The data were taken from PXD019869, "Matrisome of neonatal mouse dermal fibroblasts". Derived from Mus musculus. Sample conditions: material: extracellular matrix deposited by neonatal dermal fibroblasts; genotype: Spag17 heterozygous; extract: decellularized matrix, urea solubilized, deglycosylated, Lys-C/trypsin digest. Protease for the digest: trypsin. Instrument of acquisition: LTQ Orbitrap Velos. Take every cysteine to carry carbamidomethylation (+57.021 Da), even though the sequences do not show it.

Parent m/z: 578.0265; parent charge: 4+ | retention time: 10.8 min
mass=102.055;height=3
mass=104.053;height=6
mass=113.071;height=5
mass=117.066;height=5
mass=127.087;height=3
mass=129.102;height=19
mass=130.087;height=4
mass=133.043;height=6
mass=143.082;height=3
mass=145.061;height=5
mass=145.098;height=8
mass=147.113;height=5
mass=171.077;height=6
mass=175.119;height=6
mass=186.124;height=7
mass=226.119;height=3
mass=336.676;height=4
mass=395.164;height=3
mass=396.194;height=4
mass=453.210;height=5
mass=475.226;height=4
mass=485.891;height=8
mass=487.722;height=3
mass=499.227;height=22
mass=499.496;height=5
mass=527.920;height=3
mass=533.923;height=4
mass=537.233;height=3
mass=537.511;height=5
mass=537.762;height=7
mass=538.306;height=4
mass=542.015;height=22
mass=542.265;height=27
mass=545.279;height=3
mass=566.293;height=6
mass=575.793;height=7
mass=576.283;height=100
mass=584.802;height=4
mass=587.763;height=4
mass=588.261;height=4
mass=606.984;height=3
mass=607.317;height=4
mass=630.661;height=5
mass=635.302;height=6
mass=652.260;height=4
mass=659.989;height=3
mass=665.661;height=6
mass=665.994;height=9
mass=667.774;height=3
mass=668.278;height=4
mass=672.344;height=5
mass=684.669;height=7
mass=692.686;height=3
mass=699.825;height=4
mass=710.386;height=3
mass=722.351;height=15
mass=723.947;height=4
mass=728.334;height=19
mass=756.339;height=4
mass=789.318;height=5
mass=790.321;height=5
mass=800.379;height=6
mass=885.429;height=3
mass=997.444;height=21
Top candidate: none found
Observed mass: 2308.077 Da